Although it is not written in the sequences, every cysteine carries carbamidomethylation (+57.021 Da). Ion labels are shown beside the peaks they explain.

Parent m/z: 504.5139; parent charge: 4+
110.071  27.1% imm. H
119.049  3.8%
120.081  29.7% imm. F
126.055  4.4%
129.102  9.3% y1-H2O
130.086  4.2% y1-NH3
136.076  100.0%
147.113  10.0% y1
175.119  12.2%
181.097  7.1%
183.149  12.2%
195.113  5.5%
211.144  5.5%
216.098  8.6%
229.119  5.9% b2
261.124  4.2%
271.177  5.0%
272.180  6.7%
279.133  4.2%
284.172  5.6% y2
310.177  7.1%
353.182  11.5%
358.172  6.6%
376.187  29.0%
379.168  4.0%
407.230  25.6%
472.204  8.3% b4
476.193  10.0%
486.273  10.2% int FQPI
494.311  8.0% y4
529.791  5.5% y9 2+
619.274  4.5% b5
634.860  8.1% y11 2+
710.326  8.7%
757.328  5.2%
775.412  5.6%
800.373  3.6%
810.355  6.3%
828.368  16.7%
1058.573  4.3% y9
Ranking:
  LDENFQPIAQDHLPLHK	0.99
Molecular formula: C91H139N25O27
Theoretical neutral mass: 2014.0272 Da
Mass error: -0.4 ppm
Cleavages seen: 8 of 16
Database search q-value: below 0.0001
Protein match: Peroxidasin homolog (PXDN, Q92626)
Taxon: Homo sapiens
Precursor neutral mass: 2014.026 Da

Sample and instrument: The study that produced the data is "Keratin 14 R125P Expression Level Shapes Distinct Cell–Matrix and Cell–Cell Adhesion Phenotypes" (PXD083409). organism=Homo sapiens. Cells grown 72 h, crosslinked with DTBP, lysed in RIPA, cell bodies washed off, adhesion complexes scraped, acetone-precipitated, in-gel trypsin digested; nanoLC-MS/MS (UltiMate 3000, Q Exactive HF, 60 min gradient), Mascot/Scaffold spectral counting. Recorded for this sample: material: integrin adhesion complexes from keratinocytes; time: 72 h culture; extract: DTBP-crosslinked integrin adhesion complex isolation, in-gel trypsin digestion. Proteins were subjected to digestion with trypsin. What were the spectra measured on? Q Exactive HF.